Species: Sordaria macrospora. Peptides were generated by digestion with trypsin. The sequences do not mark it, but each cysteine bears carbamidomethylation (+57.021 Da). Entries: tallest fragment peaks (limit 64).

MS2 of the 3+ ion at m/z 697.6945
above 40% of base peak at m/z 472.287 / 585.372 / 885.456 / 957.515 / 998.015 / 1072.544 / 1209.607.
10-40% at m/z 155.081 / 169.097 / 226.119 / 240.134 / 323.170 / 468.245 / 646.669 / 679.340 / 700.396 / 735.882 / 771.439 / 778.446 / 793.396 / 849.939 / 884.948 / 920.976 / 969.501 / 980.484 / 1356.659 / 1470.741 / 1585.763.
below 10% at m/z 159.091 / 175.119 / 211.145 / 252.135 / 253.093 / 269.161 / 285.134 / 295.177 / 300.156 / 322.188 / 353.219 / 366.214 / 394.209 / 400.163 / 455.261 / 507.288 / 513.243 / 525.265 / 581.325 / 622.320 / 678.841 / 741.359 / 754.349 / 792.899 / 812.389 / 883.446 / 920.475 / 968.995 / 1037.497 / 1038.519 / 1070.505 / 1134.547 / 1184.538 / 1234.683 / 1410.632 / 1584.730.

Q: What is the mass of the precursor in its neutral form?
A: 2090.062 Da, obtained as 3 × (m/z − 1.00728).

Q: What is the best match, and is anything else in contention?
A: PGPAALDIFHDWADLPISR
Est. probability: 0.99

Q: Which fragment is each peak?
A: b2 = 155.081, immonium W = 159.091, int(PA) = 169.097, y1 = 175.119, int(LP) = 211.145, int(GPA) = 226.119, int(PAA) = 240.134, b3 = 252.135, int(HD) = 253.093, int(FH) = 285.134, a4 = 295.177, int(ALD) = 300.156, b4 = 323.170, int(PAAL) = 353.219, a5 = 366.214, b5 = 394.209, int(FHD) = 400.163, y4-NH3 = 455.261, int(PAALD) = 468.245, y4 = 472.287, b6 = 507.288, int(DIFH) = 513.243, y5 = 585.372, b7 = 622.320, y11++ = 678.841, y6 = 700.396, y7 = 771.439, y13++ = 792.899, y15++ = 884.948, y16++ = 920.475, y8 = 957.515, y17++ = 968.995, y9 = 1072.544, b11 = 1134.547, y10 = 1209.607, y11 = 1356.659